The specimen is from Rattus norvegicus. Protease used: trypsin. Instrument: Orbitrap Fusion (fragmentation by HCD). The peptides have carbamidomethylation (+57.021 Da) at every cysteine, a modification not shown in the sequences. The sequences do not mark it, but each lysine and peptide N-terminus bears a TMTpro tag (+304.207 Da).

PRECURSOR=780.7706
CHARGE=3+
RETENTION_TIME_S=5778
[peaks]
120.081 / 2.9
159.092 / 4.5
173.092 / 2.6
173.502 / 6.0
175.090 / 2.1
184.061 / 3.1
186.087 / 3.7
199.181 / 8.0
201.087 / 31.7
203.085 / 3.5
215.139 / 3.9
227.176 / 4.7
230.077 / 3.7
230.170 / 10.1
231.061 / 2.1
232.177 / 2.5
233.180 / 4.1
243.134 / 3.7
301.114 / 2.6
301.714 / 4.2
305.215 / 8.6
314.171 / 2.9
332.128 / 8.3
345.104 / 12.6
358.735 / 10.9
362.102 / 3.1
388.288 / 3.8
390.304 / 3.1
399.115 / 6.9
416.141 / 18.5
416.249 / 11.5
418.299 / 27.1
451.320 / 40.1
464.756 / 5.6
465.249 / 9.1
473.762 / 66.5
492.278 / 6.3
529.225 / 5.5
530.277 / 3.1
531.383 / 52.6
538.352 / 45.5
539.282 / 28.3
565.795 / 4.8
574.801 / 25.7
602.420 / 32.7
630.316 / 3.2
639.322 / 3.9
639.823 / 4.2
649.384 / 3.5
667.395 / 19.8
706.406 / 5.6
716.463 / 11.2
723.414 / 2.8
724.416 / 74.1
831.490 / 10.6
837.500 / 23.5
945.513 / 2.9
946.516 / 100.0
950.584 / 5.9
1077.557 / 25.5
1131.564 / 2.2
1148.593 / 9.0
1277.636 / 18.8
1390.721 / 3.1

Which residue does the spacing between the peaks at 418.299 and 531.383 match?
The distance between the peaks is 113.084, which fits the residue mass of leucine or isoleucine (L/I), 113.084.

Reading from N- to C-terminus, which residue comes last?
Lysine (K)

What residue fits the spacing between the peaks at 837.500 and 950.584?
The peaks are 113.084 apart, matching leucine or isoleucine (L/I) with residue mass 113.084.

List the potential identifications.
LIANDDMAELLLGESK
Confidence in the match: 99%
Alternative assignments: none close

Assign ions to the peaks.
  173.092 int AE-CO
  175.090 int MA-CO
  186.087 int AN
  199.181 int LL-CO
  201.087 int AE
  203.085 int MA
  215.139 int EL-CO
  227.176 int LL
  230.077 int ND
  231.061 int DD
  243.134 int EL
  301.114 int AND
  305.215 whole tag
  314.171 int AEL
  332.128 int MAE
  345.104 int NDD
  362.102 int DDM
  390.304 a1
  416.141 int ANDD
  418.299 b1
  451.320 y1
  531.383 b2
  538.352 y2
  602.420 b3
  649.384 y3-H2O
  667.395 y3
  706.406 y4-H2O
  716.463 b4
  724.416 y4
  831.490 b5
  837.500 y5
  946.516 b6
  950.584 y6
  1077.557 b7
  1131.564 b8-NH3
  1148.593 b8
  1277.636 b9
  1390.721 b10

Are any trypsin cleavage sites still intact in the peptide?
It has none.

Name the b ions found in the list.
b1, b2, b3, b4, b5, b6, b7, b8, b9 and b10.

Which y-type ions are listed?
y1, y2, y3, y4, y5 and y6.

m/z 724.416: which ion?
m/z 724.416, ion y4, the last 4 residues (GESK), charge 1+.